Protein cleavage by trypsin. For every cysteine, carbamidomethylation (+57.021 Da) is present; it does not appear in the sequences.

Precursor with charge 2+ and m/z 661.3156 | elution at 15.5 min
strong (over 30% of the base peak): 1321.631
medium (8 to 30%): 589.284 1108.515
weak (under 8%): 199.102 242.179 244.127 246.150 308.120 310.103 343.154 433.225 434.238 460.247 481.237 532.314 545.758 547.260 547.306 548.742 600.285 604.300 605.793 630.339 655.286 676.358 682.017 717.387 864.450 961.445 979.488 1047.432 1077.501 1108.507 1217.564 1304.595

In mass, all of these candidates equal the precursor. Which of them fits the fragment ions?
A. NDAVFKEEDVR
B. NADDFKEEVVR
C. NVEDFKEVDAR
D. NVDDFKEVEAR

Choice C (NVEDFKEVDAR). Counting the matched b and y ions gives 2 for A, 1 for B, 9 for C and 2 for D.

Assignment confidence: confident, 99%
Interpreted peaks: p = 1321.631 | y9 = 1108.515 | y5 = 589.284 | y7 = 864.450 | y9-H2O 2+ = 545.758 | y10 2+ = 604.300 | b3 = 343.154 | y6 = 717.387 | y2 = 246.150 | y4 = 460.247 | b8 2+ = 481.237 | b8 = 961.445 | y8 = 979.488